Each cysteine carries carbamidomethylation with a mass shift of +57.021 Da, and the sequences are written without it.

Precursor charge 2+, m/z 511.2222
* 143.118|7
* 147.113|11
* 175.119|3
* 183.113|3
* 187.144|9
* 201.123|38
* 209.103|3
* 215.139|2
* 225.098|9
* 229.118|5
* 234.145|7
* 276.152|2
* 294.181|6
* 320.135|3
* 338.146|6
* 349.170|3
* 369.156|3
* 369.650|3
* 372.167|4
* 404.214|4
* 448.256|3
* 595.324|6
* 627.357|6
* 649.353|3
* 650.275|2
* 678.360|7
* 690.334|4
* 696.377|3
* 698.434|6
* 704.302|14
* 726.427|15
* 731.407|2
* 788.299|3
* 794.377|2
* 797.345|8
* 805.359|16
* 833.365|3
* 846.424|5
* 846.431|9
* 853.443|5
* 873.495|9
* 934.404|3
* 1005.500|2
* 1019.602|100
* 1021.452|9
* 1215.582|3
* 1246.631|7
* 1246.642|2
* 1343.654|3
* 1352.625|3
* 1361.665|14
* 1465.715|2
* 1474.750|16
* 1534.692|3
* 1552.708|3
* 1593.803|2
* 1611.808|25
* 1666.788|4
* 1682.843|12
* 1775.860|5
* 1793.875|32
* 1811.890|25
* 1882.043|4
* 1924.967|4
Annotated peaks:
147.11 → y1
234.15 → y2
349.17 → y3
650.28 → y5
797.35 → y6
934.40 → y7
225.10 → b2
372.17 → b3
788.30 → b6
Rank 1: SHFWDN(deam)SK, probability 0.80
Precursor neutral mass: 1020.430 Da

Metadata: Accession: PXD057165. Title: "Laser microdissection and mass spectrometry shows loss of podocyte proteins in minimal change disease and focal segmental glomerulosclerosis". The sample was prepared from Homo sapiens. Experimental condition: material: kidney glomeruli (laser-microdissected, FFPE biopsy); clinical group: membranous nephropathy. The peptides come from proteins digested with trypsin. Note that the instrument was Q Exactive.